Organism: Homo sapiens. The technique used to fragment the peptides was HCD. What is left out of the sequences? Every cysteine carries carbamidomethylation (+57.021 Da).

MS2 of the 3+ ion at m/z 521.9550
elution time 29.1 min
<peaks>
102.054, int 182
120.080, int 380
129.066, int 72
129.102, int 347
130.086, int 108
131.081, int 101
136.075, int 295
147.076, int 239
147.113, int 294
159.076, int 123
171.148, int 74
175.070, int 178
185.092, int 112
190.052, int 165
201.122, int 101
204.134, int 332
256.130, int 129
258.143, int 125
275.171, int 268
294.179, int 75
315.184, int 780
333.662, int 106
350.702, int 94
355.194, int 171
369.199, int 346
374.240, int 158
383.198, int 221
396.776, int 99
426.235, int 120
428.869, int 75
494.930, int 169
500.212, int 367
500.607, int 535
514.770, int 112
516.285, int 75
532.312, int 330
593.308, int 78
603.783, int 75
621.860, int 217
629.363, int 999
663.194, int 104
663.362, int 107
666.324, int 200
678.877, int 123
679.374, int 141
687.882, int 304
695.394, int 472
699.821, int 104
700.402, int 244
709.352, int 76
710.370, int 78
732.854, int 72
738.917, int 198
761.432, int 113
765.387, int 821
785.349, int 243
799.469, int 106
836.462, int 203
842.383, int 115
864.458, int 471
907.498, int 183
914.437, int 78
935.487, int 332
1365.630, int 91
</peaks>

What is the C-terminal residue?
K, lysine.

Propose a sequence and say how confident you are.
SSFSRTVVAPSAVAGK
Confidence in the match: 99%
Lower-ranked matches: none in contention

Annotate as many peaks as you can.
120.080 → immonium F
129.066 → internal AG
129.102 → y1-H2O
130.086 → y1-NH3
131.081 → internal SA-CO
147.076 → a2
147.113 → y1
159.076 → internal SA
175.070 → b2
185.092 → internal PS
201.122 → internal TV
204.134 → y2
256.130 → internal APS
258.143 → y3-NH3
275.171 → y3
315.184 → y7++
333.662 → b6++
350.702 → y8++
355.194 → internal VAPS
374.240 → y4
383.198 → b7++
426.235 → internal PSAVA
516.285 → p-NH3+++
532.312 → y6
621.860 → y13++
629.363 → y7
666.324 → b6
695.394 → y14++
700.402 → y8
738.917 → y15++
765.387 → b7
799.469 → y9
836.462 → a8
864.458 → b8
907.498 → a9
935.487 → b9